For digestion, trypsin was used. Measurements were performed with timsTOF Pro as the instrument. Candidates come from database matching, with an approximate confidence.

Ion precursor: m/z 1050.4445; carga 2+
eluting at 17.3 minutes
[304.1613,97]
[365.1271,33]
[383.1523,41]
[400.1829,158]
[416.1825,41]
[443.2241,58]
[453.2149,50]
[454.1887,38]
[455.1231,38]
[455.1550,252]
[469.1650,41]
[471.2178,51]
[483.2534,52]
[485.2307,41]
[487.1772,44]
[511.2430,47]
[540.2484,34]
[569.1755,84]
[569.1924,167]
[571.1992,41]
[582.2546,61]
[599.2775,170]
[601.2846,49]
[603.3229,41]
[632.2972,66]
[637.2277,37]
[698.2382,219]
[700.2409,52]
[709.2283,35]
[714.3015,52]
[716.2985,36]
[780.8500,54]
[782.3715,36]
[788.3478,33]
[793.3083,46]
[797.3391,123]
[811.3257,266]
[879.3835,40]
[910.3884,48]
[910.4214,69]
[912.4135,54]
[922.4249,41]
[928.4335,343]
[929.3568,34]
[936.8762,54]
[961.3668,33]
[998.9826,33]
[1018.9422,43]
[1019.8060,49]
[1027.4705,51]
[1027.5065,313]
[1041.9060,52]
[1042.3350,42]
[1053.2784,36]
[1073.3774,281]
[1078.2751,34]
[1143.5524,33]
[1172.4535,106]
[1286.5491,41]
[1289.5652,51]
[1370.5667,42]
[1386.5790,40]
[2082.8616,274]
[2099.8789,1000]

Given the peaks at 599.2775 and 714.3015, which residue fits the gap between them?
It works out to 115.0240, which fits aspartate (D) (residue mass 115.0269).

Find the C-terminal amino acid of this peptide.
Arginine (R)

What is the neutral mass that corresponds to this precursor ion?
Subtract 1.00728 from the m/z and multiply the result by 2: 2098.874 Da.

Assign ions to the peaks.
304.1613 -> y2 +ER; 455.1550 -> y3 +C[Trioxidation]; 569.1924 -> y4 +N; 698.2382 -> y5 +E; 811.3257 -> y6 +L; 1073.3774 -> y8 +DM[Oxidation]; 1172.4535 -> y9 +V; 1386.5790 -> y11 +TI; 936.8762 -> y16²⁺; 400.1829 -> b4; 471.2178 -> b5 +A; 599.2775 -> b6 +Q; 714.3015 -> b7 +D; 928.4335 -> b9 +TI; 1027.5065 -> b10 +V; 1289.5652 -> b12 +DM[Oxidation]; 793.3083 -> y6-H2O; 383.1523 -> b4-NH3; 453.2149 -> b5-H2O; 454.1887 -> b5-NH3; 582.2546 -> b6-NH3; 797.3391 -> b8-H2O; 910.4214 -> b9-H2O; 443.2241 -> a5; 2099.8789 -> precursor

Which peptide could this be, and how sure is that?
LNGDAQDTIVDM[Oxidation]LENC[Trioxidation]ER
Estimated probability: 90%

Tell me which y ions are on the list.
y2, y3, y4, y5, y6, y8, y9, y11 and y16.

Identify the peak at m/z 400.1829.
The ion b4 accounts for m/z 400.1829: the first 4 residues (LNGD), charge 1+.

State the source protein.
Uncharacterized protein (Amuc_1213, B2URF3), residues 91 to 108.